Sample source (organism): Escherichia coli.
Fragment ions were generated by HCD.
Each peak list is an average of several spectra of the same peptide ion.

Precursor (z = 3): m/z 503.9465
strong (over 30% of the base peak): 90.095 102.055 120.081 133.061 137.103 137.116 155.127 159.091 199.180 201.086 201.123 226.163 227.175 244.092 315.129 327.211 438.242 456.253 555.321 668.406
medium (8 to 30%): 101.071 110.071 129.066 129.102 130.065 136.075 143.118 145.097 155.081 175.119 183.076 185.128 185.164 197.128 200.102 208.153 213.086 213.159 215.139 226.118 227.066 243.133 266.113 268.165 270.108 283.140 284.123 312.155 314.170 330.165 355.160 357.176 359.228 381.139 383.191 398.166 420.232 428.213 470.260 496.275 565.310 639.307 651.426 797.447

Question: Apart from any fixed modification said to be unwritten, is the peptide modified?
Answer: Yes. Modification list: a heavy SILAC label on K14.

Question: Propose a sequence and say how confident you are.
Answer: LIDQATAEIVETAK[+8.0142] (99%)

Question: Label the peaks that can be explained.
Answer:
ion	m/z
y1	155.127
y2	226.163
y3	327.211
y4	456.253
y5	555.321
y6	668.406
y7	797.447
b2	227.175
b4	470.260
y1-H2O	137.116
y2-H2O	208.153
y4-H2O	438.242
a2	199.180
int(VET-H2O)	312.155
int(AEI)	314.170
int(DQA)	315.129
int(VET)	330.165
int(IDQ)	357.176
int(IDQA)	428.213
Q immonium	101.071
E immonium	102.055

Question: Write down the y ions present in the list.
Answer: y1, y2, y3, y4, y5, y6 and y7.

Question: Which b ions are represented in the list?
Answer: b2 and b4.